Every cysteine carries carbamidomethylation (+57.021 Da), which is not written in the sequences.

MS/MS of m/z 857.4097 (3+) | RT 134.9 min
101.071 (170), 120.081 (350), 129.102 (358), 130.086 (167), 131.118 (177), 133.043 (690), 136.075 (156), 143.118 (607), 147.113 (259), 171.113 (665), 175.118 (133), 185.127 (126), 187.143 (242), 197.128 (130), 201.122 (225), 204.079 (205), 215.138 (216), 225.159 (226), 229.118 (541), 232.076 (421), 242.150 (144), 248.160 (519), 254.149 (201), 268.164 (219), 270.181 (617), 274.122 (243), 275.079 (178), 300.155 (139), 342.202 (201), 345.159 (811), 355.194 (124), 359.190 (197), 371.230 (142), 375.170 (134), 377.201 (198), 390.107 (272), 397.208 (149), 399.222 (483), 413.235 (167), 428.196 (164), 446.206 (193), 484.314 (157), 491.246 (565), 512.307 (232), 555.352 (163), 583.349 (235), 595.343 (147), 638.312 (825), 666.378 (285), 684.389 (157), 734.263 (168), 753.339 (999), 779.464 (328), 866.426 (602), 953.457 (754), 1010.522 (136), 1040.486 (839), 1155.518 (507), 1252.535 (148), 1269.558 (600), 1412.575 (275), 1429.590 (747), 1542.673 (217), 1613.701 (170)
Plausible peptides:
#1 GLVELATICALCNDSSLDFNETK - 0.99
Mods: only the fixed ones
Matched intensity: 88%
Cleavages seen: 20 of 22
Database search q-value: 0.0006
Protein match: Sarcoplasmic/endoplasmic reticulum calcium ATPase 1 (Atp2a1, Q8R429)
Residues: 409-431
Measured neutral mass: 2569.207 Da
Termini: one end was not made by the enzyme
Stretches of unproven order: G1-L2, I8-C9
Assigned peaks: 753.339 = y6, 1040.486 = y9, 638.312 = y5, 345.159 = ICA internal, 953.457 = y8, 1429.590 = y12, 133.043 = Imm-C(cam), 171.113 = b2, 270.181 = b3, 143.118 = a2, 866.426 = y7, 1269.558 = y11, 491.246 = y4, 229.118 = VE internal, 248.160 = y2, 1155.518 = y10, 399.222 = b4, 232.076 = CA internal, 129.102 = y1-H2O, 120.081 = Imm-F, 779.464 = b8-H2O, 666.378 = b7-H2O, 1412.575 = y12-NH3, 390.107 = CND internal, 147.113 = y1, 274.122 = IC internal, 187.143 = TI-CO internal, 583.349 = b6, 512.307 = b5, 201.122 = SL internal, 1542.673 = y13, 215.138 = TI internal, 204.079 = CA-CO internal, 342.202 = LVE internal, 377.201 = y3, 359.190 = y3-H2O, 446.206 = ATIC internal, 275.079 = CN internal, 1613.701 = y14, 130.086 = y1-NH3, 555.352 = a6, 484.314 = a5, 684.389 = b7, 1252.535 = y11-NH3, 371.230 = a4, 1010.522 = b10-H2O, 375.170 = TIC internal, 197.128 = TI-H2O internal, 185.127 = LA internal

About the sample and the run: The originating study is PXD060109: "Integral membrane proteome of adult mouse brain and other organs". The material is from Mus musculus. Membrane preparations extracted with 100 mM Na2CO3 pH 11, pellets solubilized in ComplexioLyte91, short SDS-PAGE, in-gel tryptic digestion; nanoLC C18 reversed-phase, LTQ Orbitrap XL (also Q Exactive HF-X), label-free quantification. Conditions of this sample: genotype: wild type; material: skeletal muscle; extract: integral membrane fraction (carbonate-extracted); time: adult. The proteins were cleaved with trypsin.